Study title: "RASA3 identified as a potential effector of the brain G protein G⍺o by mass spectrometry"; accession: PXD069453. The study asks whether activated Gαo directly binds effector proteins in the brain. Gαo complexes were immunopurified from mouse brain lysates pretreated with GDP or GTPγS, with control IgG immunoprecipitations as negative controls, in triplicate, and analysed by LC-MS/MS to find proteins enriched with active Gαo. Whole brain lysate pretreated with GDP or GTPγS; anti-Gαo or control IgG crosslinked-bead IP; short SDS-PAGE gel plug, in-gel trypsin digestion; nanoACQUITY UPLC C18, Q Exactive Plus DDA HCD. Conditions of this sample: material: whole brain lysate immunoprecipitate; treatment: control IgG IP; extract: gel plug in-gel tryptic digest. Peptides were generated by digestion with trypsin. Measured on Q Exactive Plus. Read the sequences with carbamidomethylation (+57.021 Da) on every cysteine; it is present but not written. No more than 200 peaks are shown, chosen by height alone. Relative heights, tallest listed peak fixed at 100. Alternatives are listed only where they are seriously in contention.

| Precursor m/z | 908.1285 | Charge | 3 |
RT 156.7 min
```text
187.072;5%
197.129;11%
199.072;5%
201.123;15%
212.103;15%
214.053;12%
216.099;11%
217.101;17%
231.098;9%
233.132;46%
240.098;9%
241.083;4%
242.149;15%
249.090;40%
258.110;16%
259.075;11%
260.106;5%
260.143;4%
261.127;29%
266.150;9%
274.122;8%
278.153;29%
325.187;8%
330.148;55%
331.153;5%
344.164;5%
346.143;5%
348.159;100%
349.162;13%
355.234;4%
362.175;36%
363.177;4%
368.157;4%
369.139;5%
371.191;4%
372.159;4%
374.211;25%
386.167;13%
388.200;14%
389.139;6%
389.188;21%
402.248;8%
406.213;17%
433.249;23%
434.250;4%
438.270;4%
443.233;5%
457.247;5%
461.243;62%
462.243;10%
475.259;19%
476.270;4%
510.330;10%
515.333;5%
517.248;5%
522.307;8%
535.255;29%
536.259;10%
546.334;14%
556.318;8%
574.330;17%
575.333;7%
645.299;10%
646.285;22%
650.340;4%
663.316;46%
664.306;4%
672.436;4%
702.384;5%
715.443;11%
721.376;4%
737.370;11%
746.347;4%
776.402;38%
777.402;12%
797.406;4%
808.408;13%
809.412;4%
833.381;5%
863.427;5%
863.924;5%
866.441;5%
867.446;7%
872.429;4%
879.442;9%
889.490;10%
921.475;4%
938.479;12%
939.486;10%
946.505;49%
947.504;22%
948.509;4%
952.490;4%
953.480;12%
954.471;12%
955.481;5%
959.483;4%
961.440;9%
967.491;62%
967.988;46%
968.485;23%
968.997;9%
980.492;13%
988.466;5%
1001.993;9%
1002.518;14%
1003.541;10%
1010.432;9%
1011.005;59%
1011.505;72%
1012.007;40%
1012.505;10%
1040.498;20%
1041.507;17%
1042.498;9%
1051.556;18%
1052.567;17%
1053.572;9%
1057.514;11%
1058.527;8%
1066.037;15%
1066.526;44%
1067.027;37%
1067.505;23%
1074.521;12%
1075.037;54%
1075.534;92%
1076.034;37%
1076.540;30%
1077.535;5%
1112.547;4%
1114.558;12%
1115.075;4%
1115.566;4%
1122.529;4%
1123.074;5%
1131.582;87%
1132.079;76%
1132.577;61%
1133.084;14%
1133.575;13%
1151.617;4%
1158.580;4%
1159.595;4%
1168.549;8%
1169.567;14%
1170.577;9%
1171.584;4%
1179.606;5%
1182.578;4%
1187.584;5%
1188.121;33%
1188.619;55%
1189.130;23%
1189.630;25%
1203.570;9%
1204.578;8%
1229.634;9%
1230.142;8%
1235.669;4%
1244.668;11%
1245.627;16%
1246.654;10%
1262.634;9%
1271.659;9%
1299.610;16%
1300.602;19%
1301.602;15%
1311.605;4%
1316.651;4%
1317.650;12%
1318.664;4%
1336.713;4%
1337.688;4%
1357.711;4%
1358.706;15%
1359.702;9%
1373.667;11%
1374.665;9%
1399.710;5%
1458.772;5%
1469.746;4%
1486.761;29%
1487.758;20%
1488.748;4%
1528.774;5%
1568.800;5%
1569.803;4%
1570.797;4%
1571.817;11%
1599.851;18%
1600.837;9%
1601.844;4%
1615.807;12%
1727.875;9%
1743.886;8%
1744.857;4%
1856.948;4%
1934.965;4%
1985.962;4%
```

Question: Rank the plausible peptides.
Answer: {"VTM[Oxidation]ILQSPSFREELEGLIQEQMK": 0.99}

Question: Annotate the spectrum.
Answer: 187.072 EG internal, 201.123 b2, 216.099 QS internal, 240.098 QE-H2O internal, 242.149 LQ internal, 249.090 TM[Oxidation] internal, 258.110 QE internal, 260.106 QM internal, 260.143 y2-H2O, 261.127 y2-NH3, 278.153 y2, 330.148 b3-H2O, 331.153 b3-H2O+i, 344.164 TM[Oxidation]I-H2O internal, 348.159 b3, 349.162 b3+i, 355.234 ILQ internal, 362.175 TM[Oxidation]I internal, 363.177 TM[Oxidation]I internal+i, 368.157 QEQ-H2O internal, 371.191 IQE internal, 374.211 M[Oxidation]IL internal, 386.167 QEQ internal, 388.200 y3-H2O, 389.188 y3-NH3, 406.213 y3, 433.249 a4, 434.250 a4+i, 443.233 b4-H2O, 461.243 b4, 462.243 b4+i, 475.259 TM[Oxidation]IL internal, 510.330 b5-CH4SO, 517.248 y4-H2O, 535.255 y4, 536.259 y4+i, 546.334 a5, 556.318 b5-H2O, 574.330 b5, 575.333 b5+i, 645.299 y5-H2O, 646.285 y5-NH3, 650.340 y11-H2O(2+), 663.316 y5, 702.384 b6, 746.347 PSFREE internal, 776.402 y6, 777.402 y6+i, 866.441 y14-H2O(2+), 889.490 y7, 946.505 y8, 947.504 y8+i, 948.509 y8+2i, 967.491 y16(2+), 967.988 y16(2+)+i, 968.485 y16(2+)+2i, 1001.993 y17-H2O(2+), 1011.005 y17(2+), 1011.505 y17(2+)+i, 1012.007 y17(2+)+2i, 1012.505 y17(2+)+3i, 1066.037 y18-H2O(2+), 1066.526 y18-NH3(2+), 1067.027 y18-NH3(2+)+i, 1075.037 y18(2+), 1075.534 y9, 1076.540 y9+i, 1077.535 y9+2i, 1123.074 y19-NH3(2+), 1131.582 y19(2+), 1132.079 y19(2+)+i, 1132.577 y19(2+)+2i, 1133.084 y19(2+)+3i, 1179.606 y20-NH3(2+), 1188.121 y20(2+), 1188.619 y10, 1189.630 y10+i

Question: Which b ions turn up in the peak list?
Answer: b2, b3, b4, b5 and b6.

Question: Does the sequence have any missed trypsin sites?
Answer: Yes; the enzyme missed 1, after R11.

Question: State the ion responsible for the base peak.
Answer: m/z 348.159 is due to b3, that is, the first 3 residues (VTM), charge 1+.

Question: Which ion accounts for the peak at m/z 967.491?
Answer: m/z 967.491 represents y16(2+), namely the last 16 residues (PSFREELEGLIQEQMK), charge 2+.